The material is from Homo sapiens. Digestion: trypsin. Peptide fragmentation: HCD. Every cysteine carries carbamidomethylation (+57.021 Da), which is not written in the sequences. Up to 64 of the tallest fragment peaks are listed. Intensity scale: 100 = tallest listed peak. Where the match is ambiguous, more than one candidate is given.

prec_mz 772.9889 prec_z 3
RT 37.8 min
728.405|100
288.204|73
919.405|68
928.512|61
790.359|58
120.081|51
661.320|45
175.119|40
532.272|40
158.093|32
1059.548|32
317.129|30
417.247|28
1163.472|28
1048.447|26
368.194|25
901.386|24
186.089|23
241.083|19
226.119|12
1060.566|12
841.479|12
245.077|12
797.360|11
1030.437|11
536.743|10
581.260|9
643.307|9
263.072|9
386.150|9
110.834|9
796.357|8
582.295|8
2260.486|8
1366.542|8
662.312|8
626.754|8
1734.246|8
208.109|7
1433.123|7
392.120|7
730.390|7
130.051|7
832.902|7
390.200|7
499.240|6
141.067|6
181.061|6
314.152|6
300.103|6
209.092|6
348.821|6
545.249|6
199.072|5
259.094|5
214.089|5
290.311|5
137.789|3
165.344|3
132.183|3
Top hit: [+43.0058]-Q[+0.9840]PDKEFSFMDEEEEDEIR 0.75; Q[+0.9840]PDK[+43.0058]EFSFMDEEEEDEIR 0.20
The doubt is over which residue is modified.
Protein: Cdc42 effector protein 4 (CDC42EP4, Q9H3Q1)
What each peak is for the first candidate:
120.081 → Imm-F
158.093 → y1-NH3
175.119 → y1
241.083 → EE-H2O internal
245.077 → DE internal
259.094 → EE internal
288.204 → y2
417.247 → y3
532.272 → y4
626.754 → b10-NH3++
643.307 → y5-H2O
661.320 → y5
790.359 → y6
901.386 → y7-H2O
919.405 → y7
1030.437 → y8-H2O
1048.447 → y8
1163.472 → y9